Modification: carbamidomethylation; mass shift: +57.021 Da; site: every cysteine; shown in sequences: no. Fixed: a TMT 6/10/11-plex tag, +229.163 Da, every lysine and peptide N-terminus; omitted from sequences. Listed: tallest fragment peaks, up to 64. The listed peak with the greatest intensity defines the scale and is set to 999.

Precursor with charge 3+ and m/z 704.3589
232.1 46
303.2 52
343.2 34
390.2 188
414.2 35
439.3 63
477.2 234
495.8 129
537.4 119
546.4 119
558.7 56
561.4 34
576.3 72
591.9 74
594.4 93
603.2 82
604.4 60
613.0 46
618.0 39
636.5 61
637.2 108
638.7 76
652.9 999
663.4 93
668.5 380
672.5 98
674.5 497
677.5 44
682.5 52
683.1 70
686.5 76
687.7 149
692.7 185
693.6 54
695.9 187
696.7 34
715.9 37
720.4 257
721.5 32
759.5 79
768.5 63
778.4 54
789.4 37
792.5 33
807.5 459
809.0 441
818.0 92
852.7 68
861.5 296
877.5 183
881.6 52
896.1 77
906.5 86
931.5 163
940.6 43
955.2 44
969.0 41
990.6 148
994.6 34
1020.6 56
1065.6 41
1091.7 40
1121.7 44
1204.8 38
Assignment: M(+15.99)GGTDAVITNVSGSVSSAGR
Confidence in the match: firm
Next best: none
Mods: oxidation on M1 | Formula: C82[13C]4H148N25[15N]O33S | Calculated mass: 2110.0527 Da | Organism: Homo sapiens | Order not shown by the fragments: M1-A6, G19-R20
Fragment assignments:
232.1 46 unassigned
303.2 52 y3
343.2 34 unassigned
390.2 188 y4
414.2 35 unassigned
439.3 63 unassigned
477.2 234 y5
495.8 129 b8++
537.4 119 unassigned
546.4 119 b9++
558.7 56 unassigned
561.4 34 y12++
576.3 72 y6
591.9 74 unassigned
594.4 93 b10-H2O++
603.2 82 b10++
604.4 60 unassigned
613.0 46 unassigned
618.0 39 y13++
636.5 61 unassigned
637.2 108 unassigned
638.7 76 unassigned
652.9 999 b11++
663.4 93 y7
668.5 380 unassigned
672.5 98 unassigned
674.5 497 unassigned
677.5 44 unassigned
682.5 52 unassigned
683.1 70 unassigned
686.5 76 unassigned
687.7 149 unassigned
692.7 185 unassigned
693.6 54 unassigned
695.9 187 unassigned
696.7 34 unassigned
715.9 37 b13-H2O++
720.4 257 y8
721.5 32 y8 isotope
759.5 79 b14-H2O++
768.5 63 b14++
778.4 54 b6
789.4 37 y9-H2O
792.5 33 unassigned
807.5 459 y9
809.0 441 b15-H2O++
818.0 92 b15++
852.7 68 unassigned
861.5 296 b16++
877.5 183 b7
881.6 52 unassigned
896.1 77 b17-H2O++
906.5 86 y10
931.5 163 b18-H2O++
940.6 43 b18++
955.2 44 unassigned
969.0 41 unassigned
990.6 148 b8
994.6 34 unassigned
1020.6 56 y11
1065.6 41 unassigned
1091.7 40 b9
1121.7 44 y12
1204.8 38 unassigned

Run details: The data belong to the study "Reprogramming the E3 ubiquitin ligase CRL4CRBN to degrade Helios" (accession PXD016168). In terms of species, the sample is from Homo sapiens. Experimental condition: run type: fraction series; strain: Jurkat; material: cells; health: T-cell acute lymphoblastic leukemia cell line; time: 4 hours; tmt channels: vehicle (DMSO) x3, ALV1 1 µM, ALV2 1 µM; fraction: 15. The sample was digested using trypsin. The peptide ions were fragmented by CID; the mass spectrometer was Orbitrap Fusion Lumos. Fragments were measured at unit resolution, so match them within 0.5 m/z.